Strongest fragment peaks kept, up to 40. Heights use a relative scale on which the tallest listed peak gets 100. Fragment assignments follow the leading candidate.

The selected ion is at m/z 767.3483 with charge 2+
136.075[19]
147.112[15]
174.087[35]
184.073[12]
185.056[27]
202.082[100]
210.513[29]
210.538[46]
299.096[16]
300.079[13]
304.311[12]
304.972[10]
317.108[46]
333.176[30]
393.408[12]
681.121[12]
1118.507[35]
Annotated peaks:
y1	147.112
y3	333.176
y9	1118.507
b2	202.082
b3	317.108
b2-H2O	184.073
b2-NH3	185.056
b3-H2O	299.096
b3-NH3	300.079
a2	174.087
immonium Y	136.075
Call: NSDVYNTMYIADK, 0.90
Chemical formula: C66H100N16O24S
Mass error: +0.2 ppm
Matched intensity: 74%
Bond coverage: 5 of 12
Protein match: 2-oxoglutaramate amidase (mtnU, O31664)
Protein's organism: Bacillus subtilis
Precursor neutral mass: 1532.682 Da

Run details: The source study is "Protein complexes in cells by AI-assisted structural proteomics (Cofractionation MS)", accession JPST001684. Sample source (organism): Bacillus subtilis subsp. subtilis str. 168. Digestion of the proteins employed trypsin. Data acquired on Q Exactive.